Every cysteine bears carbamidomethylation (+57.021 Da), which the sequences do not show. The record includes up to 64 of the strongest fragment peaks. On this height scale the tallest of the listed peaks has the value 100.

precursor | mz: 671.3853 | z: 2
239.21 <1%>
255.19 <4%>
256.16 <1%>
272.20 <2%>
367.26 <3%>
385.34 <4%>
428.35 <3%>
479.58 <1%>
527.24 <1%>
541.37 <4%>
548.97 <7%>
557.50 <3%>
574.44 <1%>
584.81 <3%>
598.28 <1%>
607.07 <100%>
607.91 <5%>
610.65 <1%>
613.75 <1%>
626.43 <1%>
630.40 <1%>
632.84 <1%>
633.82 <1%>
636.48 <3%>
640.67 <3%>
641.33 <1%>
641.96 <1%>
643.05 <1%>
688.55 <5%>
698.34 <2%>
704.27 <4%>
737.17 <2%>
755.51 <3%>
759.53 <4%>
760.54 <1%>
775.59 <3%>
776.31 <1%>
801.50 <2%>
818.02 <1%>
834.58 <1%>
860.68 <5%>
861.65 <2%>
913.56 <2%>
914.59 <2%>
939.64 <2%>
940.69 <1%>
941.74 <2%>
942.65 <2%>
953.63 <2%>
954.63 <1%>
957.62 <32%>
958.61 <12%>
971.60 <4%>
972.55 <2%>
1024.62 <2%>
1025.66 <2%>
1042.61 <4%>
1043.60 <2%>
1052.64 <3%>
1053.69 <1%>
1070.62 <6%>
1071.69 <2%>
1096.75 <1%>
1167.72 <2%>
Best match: EVRPTAFLGVPR, confident, 99%
Mass error: -0.3 ppm
Explained intensity: 73%
Order not fixed by the main ion series: P11-R12
Assignments: 272.20 y2, 428.35 y4, 541.37 y5, 688.55 y6, 759.53 y7, 860.68 y8, 957.62 y9, 557.50 y10^2+, 607.07 y11^2+, 385.34 b3, 914.59 b8, 971.60 b9, 1070.62 b10, 255.19 y2-NH3, 367.26 b3-H2O, 636.48 b6-H2O, 953.63 b9-H2O, 1052.64 b10-H2O, 1042.61 a10, 760.54 y7 M+1, 861.65 y8 M+1, 958.61 y9 M+1, 972.55 b9 M+1, 1071.69 b10 M+1

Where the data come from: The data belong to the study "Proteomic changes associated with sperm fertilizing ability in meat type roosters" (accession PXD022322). Sample: Gallus gallus. Experimental condition: material: spermatozoa. Proteolysis was carried out with trypsin. Instrument of acquisition: LTQ Orbitrap Velos. Fragment masses are of low resolution, good to about 0.5 m/z.